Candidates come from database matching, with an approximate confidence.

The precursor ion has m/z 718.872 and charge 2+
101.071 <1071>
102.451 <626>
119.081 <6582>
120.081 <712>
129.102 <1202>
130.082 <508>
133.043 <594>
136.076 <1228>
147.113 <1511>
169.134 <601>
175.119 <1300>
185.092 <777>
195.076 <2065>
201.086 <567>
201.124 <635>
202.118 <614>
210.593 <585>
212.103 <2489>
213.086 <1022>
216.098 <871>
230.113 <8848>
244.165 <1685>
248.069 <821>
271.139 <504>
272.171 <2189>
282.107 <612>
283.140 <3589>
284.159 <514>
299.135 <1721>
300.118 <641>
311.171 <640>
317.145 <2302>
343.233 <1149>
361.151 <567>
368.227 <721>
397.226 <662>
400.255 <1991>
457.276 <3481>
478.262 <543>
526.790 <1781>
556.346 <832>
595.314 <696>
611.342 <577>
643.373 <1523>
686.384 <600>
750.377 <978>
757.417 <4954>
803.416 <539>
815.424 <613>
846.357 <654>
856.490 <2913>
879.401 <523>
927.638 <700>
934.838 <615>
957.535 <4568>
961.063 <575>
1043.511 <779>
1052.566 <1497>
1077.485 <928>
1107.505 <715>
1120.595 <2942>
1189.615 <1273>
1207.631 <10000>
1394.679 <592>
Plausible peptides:
1) TQSYTVNSVGGPVK, very strong, 99%
Mods: none | Theoretical neutral mass: 1435.7307 Da | Share of listed intensity explained: 61% | Bond coverage: 11 of 13 | Neutral mass: 1435.729 Da
Interpreted peaks: {"101.071": "Q immonium", "129.102": "y1-18", "136.076": "Y immonium", "147.113": "y1", "201.124": "internal TV", "202.118": "a2", "212.103": "b2-18", "213.086": "b2-17", "216.098": "internal QS", "230.113": "b2", "299.135": "b3-18", "300.118": "b3-17", "311.171": "internal VGGP", "317.145": "b3", "343.233": "y3", "400.255": "y4", "457.276": "y5", "556.346": "y6", "595.314": "y12-18(2+)", "643.373": "y7", "757.417": "y8", "856.490": "y9", "957.535": "y10", "1077.485": "b11-17", "1120.595": "y11", "1189.615": "y12-18", "1207.631": "y12"}

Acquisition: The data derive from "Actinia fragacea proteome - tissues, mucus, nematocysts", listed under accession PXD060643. Sample from Actinia fragacea. Recorded for this sample: material: nematocysts; extract: SDT buffer protein extract, trypsin digest. For digestion, trypsin was used. What were the spectra measured on? Q Exactive HF.